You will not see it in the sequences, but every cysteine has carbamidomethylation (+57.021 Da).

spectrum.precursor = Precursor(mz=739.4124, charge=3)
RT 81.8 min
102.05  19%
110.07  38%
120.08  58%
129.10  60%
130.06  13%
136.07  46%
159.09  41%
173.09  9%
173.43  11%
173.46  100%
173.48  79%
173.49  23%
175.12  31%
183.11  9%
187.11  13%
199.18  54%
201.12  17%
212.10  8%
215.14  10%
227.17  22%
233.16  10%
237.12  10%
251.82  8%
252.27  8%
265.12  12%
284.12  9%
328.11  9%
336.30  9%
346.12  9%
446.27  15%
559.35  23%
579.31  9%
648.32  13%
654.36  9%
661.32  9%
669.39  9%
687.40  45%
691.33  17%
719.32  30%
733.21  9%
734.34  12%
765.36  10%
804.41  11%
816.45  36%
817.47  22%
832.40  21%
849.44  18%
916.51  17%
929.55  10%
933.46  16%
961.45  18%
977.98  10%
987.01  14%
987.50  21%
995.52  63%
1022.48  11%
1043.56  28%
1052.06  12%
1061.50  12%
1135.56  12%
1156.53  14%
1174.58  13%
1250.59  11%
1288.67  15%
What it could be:
1. IIYIREQWANLEQLSAIR | 99%
Modifications: none
Formula: C101H162N28O28
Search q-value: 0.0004
Protein's organism: Homo sapiens
Precursor neutral mass: 2215.215 Da
Peak assignments:
102.05  19% = imm(E)
110.07  38% = ?
120.08  58% = ?
129.10  60% = ?
130.06  13% = ?
136.07  46% = imm(Y)
159.09  41% = imm(W)
173.09  9% = ?
173.43  11% = ?
173.46  100% = ?
173.48  79% = ?
173.49  23% = ?
175.12  31% = y1
183.11  9% = ?
187.11  13% = ?
199.18  54% = a2
201.12  17% = ?
212.10  8% = ?
215.14  10% = ?
227.17  22% = b2
233.16  10% = ?
237.12  10% = ?
251.82  8% = ?
252.27  8% = ?
265.12  12% = ?
284.12  9% = ?
328.11  9% = ?
336.30  9% = ?
346.12  9% = ?
446.27  15% = y4
559.35  23% = y5
579.31  9% = ?
648.32  13% = ?
654.36  9% = ?
661.32  9% = ?
669.39  9% = y6-H2O
687.40  45% = y6
691.33  17% = ?
719.32  30% = ?
733.21  9% = ?
734.34  12% = ?
765.36  10% = ?
804.41  11% = ?
816.45  36% = y7
817.47  22% = ?
832.40  21% = ?
849.44  18% = ?
916.51  17% = b7
929.55  10% = y8
933.46  16% = ?
961.45  18% = ?
977.98  10% = ?
987.01  14% = y16-NH3(2+)
987.50  21% = y16-NH3(2+) isotope
995.52  63% = y16(2+)
1022.48  11% = ?
1043.56  28% = y9
1052.06  12% = y17(2+)
1061.50  12% = ?
1135.56  12% = ?
1156.53  14% = ?
1174.58  13% = ?
1250.59  11% = ?
1288.67  15% = ?

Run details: This one is from Homo sapiens. The sample: material: brain, cerebellar vermis; hemisphere: left; extract: TiO2 phosphopeptide enrichment. The digesting enzyme was trypsin. Spectra were recorded on Orbitrap Fusion using HCD fragmentation.